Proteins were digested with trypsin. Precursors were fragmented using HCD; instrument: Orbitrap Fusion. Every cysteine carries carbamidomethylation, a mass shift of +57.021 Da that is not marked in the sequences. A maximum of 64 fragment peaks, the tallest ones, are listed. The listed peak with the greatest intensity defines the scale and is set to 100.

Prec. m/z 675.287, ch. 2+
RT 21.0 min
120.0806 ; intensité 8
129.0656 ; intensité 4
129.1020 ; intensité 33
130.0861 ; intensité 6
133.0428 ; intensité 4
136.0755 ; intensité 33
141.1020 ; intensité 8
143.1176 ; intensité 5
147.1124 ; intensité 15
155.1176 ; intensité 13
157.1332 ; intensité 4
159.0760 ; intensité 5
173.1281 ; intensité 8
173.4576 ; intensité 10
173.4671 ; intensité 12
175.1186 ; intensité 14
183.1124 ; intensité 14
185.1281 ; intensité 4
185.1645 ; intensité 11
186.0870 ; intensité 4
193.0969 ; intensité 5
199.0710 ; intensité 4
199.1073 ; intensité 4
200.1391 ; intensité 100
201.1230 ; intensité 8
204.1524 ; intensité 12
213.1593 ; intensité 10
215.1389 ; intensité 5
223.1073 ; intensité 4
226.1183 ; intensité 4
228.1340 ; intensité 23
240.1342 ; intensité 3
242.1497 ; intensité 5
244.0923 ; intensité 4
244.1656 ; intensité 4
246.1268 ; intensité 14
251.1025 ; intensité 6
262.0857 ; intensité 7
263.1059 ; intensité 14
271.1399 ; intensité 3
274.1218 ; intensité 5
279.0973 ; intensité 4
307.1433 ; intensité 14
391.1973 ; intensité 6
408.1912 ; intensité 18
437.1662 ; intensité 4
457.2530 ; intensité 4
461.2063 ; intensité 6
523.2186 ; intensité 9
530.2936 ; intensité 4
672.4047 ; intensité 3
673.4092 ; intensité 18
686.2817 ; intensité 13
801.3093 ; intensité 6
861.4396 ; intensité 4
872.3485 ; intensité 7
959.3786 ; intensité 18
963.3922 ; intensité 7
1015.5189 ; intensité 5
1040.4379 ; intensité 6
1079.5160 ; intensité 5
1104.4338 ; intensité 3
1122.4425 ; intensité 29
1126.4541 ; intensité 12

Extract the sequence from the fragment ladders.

The neutral mass of the precursor (m/z 675.287, 2+) is 1348.559 Da.

Reading from the C-terminal end, the y series starts at water plus a proton (19.018):
y1 147.1124: +128.0946 = K
y2 307.1433: +160.0309 = C(+57.02)
y3 408.1912: +101.0479 = T
y4 523.2186: +115.0274 = D
y5 686.2817: +163.0631 = Y
y6 801.3093: +115.0276 = D
y7 872.3485: +71.0392 = A
y8 959.3786: +87.0301 = S
y9 1122.4425: +163.0639 = Y
MH+ exceeds the last y ion by 227.12, corresponding to a gap consistent with A + R, or L/I + N, or Q + V

From the N-terminus, the b series, with one proton (1.007) as its origin:
b2 228.1340: +227.1267 = a gap consistent with A + R, or L/I + N, or Q + V
b3 391.1973: +163.0633 = Y

The steps fix [227.1267]YSADYDTCK, where a mass stands for residues that they leave open.

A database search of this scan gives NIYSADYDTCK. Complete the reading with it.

- NI: calculated 227.127, observed 227.1267
Calculated mass 1348.561 Da; observed 1348.559 Da.

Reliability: very high
Fragment ions: y1-H2O (129.1020) | y1-NH3 (130.0861) | C(cam) immonium (133.0428) | Y immonium (136.0755) | y1 (147.1124) | internal-SA (159.0760) | a2 (200.1391) | internal-YS-CO (223.1073) | b2 (228.1340) | internal-YS (251.1025) | internal-TC (262.0857) | internal-DY (279.0973) | y2 (307.1433) | b3 (391.1973) | y3 (408.1912) | internal-YSAD (437.1662) | b4-NH3 (461.2063) | y4 (523.2186) | y5 (686.2817) | y6 (801.3093) | y7 (872.3485) | y8 (959.3786) | y9-H2O (1104.4338) | y9 (1122.4425)